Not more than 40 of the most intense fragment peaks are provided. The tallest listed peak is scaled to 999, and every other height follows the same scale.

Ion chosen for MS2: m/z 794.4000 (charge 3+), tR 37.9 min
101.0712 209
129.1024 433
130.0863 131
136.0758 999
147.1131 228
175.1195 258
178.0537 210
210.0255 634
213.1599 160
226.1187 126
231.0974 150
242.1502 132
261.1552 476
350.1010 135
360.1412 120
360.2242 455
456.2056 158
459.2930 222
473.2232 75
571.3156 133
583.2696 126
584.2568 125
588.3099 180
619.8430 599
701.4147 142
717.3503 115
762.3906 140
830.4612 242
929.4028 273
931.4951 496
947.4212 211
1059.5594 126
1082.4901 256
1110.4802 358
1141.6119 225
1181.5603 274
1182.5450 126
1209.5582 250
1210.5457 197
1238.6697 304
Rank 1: GRTQ(deam)GGSQSSYVLQTEELVVNK
ID confidence: 50%
Also possible: GRTQGGSQ(deam)SSYVLQTEELVVNK - 45%
Protein: Semenogelin-2 (SEMG2, Q02383)
Marked peaks, taking the likeliest candidate: 136.0758 = imm. Y, 931.4951 = y8, 261.1552 = y2, 360.2242 = y3, 129.1024 = y1-H2O, 1110.4802 = b11, 1181.5603 = a12, 929.4028 = b10-H2O, 1082.4901 = a11, 1209.5582 = b12, 830.4612 = y7, 147.1131 = y1, 459.2930 = y4, 947.4212 = b10, 101.0712 = imm. Q, 213.1599 = internal VL, 231.0974 = internal TQ(deam), 701.4147 = y6, 242.1502 = internal LQ, 130.0863 = y1-NH3, 1059.5594 = y9, 360.1412 = internal TEE, 717.3503 = b14-NH3 2+, 473.2232 = internal TEEL

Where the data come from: Sample: Homo sapiens. Recorded for this sample: material: ejaculated spermatozoa. Enzymatic digestion was performed using trypsin. Fragmentation: HCD.